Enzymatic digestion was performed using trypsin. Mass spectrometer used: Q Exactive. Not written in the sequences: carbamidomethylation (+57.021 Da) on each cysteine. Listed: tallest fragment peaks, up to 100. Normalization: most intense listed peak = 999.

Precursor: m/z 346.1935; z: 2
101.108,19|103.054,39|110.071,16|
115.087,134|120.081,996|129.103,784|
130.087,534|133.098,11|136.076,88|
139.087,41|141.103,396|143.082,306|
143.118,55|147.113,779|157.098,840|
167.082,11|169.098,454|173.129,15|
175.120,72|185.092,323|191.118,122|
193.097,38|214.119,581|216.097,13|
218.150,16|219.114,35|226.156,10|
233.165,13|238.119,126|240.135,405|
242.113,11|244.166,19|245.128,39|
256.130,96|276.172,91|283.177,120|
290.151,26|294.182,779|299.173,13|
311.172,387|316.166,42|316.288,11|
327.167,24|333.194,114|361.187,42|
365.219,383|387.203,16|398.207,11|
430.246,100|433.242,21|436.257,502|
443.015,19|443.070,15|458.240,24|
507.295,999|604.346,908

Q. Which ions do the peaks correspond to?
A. 147.113: y1+ +K | 294.182: y2+ +F | 365.219: y3+ +A | 436.257: y4+ +A | 507.295: y5+ +A | 604.346: y6+ +P | 185.092: b2+ +SP | 256.130: b3+ +A | 327.167: b4+ +A | 398.207: b5+ +A | 129.103: y1-H2O+ | 130.087: y1-NH3+ | 276.172: y2-H2O+ | 167.082: b2-H2O+ | 238.119: b3-H2O+ | 157.098: a2+ | 299.173: a4+ | 115.087: AA-CO internal | 141.103: PA-CO internal | 143.082: AA internal | 169.098: PA internal | 191.118: AF-CO internal | 214.119: AAA internal | 219.114: AF internal | 240.135: PAA internal | 290.151: AAF internal | 311.172: PAAA internal | 361.187: AAAF internal | 458.240: PAAAF internal | 101.108: immonium K | 120.081: immonium F

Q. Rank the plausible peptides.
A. SPAAAFK
Probability correct: 0.99

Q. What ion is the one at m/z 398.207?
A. m/z 398.207 is b5+: the first 5 residues (SPAAA), charge 1+.